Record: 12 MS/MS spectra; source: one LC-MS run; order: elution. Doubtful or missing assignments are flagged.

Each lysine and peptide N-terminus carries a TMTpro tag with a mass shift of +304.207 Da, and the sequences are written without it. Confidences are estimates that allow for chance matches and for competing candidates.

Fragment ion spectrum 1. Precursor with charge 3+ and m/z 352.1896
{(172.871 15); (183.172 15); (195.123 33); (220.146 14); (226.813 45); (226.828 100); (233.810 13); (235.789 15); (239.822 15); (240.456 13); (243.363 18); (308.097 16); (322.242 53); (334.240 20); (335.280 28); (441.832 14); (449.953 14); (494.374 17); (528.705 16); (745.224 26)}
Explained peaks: none
Top candidate: no peptide assigned

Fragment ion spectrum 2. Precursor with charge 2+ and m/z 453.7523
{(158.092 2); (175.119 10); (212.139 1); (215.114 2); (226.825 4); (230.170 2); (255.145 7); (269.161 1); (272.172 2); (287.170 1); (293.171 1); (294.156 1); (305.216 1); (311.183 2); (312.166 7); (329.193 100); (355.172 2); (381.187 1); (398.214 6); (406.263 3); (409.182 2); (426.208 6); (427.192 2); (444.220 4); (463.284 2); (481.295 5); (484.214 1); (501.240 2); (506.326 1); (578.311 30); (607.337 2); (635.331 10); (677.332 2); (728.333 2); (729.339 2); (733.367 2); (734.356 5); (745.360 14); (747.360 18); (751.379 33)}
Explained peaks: none
Top candidate: unassigned

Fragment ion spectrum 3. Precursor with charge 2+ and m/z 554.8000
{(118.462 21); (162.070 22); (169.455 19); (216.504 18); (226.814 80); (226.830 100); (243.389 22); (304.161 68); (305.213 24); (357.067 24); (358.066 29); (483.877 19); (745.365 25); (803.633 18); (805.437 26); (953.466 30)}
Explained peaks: none
Top candidate: none found

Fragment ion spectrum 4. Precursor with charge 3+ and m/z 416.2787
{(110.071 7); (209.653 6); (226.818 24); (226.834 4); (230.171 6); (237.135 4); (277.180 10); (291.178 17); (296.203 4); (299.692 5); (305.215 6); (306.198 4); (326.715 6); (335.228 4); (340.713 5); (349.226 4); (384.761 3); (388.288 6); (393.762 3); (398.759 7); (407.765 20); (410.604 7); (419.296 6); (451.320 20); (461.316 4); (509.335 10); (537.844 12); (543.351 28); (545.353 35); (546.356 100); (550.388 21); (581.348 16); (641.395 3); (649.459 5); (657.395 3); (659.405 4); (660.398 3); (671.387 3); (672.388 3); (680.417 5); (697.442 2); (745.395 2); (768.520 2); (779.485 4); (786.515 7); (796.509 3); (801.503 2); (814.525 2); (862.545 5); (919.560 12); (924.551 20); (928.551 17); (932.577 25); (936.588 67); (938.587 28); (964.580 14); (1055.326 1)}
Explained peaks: none
Top candidate: unassigned

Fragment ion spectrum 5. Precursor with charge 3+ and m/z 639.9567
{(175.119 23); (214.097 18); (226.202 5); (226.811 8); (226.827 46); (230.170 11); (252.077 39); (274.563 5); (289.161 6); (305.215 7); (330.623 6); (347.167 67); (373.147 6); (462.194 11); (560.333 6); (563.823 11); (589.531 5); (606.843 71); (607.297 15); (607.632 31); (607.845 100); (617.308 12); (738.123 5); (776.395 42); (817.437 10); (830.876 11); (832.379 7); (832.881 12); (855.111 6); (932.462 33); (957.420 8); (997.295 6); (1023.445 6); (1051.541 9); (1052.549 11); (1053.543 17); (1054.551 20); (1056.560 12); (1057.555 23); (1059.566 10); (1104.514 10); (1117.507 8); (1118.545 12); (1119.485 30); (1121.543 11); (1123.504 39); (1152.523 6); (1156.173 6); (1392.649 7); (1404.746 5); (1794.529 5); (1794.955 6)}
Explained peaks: none
Top candidate: unknown

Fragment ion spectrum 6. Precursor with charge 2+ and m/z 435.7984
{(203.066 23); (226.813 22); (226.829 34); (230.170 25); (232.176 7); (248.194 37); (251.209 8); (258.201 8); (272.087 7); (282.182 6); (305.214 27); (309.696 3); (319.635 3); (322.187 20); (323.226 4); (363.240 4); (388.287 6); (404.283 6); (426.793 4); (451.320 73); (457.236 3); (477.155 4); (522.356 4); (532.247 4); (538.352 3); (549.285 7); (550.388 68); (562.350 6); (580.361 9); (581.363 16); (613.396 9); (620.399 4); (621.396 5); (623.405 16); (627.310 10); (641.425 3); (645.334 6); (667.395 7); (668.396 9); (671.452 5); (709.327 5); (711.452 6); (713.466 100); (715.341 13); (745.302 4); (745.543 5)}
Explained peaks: none
Top candidate: unknown

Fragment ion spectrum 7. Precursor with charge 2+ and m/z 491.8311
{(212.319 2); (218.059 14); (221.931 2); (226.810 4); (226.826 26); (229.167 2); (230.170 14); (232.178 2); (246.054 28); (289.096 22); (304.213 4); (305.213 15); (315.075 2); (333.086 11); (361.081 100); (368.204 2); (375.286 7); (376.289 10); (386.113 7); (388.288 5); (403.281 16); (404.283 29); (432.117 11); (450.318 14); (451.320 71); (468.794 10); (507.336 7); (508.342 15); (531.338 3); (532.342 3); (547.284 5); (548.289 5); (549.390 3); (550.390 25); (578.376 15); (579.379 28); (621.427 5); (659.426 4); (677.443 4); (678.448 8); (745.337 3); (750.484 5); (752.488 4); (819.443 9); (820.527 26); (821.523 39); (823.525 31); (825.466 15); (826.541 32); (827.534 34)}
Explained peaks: none
Top candidate: not identified

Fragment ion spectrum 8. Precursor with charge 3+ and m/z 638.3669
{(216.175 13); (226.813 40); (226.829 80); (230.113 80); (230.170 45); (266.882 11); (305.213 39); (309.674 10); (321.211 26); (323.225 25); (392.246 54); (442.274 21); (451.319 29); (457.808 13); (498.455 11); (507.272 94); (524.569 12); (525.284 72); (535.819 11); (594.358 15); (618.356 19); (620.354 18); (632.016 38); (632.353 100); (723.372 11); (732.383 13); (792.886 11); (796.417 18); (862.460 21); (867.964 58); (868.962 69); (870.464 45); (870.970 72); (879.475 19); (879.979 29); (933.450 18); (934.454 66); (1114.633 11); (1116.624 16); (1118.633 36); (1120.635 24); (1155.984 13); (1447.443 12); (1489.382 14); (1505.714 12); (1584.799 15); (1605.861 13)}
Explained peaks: none
Top candidate: no confident match

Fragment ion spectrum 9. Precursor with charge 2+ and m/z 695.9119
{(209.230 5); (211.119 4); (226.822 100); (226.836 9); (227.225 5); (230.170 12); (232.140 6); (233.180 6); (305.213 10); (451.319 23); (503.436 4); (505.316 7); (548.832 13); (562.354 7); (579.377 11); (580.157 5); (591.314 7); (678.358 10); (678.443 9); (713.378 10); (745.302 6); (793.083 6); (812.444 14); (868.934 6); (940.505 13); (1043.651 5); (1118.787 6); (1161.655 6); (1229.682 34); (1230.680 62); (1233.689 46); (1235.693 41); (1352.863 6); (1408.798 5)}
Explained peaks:
- 451.32: y1
- 579.38: y2
- 678.44: y3
- 713.38: b4
- 812.44: b5
- 940.51: b6
- 562.35: y2-NH3
- 305.21: tag ion
Top candidate: SSSFVQK
Match confidence: low

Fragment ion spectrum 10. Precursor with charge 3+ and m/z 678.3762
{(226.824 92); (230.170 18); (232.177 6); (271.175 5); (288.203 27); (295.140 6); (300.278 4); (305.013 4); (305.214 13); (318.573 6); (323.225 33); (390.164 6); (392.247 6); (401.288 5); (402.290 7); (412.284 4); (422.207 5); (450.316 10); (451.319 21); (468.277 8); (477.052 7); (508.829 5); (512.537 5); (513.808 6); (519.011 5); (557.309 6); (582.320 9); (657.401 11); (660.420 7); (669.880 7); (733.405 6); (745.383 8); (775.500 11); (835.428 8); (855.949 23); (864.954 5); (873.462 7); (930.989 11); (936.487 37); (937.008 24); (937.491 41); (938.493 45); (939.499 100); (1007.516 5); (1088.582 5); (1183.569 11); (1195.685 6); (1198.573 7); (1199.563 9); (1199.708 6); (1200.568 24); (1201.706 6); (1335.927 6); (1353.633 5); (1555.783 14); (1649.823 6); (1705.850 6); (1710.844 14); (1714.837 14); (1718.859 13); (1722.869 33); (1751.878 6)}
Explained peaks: none
Top candidate: unknown

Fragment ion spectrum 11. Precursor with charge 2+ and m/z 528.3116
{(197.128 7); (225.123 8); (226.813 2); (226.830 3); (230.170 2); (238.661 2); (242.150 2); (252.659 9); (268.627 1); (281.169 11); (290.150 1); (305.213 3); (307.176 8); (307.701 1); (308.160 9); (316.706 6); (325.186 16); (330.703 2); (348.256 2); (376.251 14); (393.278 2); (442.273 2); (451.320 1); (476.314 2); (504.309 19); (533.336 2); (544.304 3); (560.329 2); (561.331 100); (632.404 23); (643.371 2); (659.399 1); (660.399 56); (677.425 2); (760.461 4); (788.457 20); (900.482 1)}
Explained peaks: none
Top candidate: no peptide assigned

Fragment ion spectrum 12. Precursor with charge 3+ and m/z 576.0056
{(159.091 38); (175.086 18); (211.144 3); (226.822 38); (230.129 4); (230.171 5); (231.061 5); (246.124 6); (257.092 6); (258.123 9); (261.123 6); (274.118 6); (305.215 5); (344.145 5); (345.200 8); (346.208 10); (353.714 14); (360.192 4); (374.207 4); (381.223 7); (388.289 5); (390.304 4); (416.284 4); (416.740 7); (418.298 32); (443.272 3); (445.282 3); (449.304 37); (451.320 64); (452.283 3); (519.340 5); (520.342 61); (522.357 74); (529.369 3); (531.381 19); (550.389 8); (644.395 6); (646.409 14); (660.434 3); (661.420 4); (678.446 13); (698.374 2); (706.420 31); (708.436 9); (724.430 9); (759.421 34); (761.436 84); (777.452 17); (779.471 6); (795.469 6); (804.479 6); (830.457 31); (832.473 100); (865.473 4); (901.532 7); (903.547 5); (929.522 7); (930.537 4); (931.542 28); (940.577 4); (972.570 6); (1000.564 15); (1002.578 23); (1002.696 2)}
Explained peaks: none
Top candidate: unknown

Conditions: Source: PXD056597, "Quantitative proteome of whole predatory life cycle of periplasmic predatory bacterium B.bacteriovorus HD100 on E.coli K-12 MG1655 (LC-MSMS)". Sample: Bdellovibrio bacteriovorus HD100. Experimental condition: strain: HD100 and K-12 MG1655; material: cell pellet; genotype: wild type; medium: Ca/HEPES buffer. Digestion: trypsin. MS/MS acquired on Orbitrap Fusion Lumos.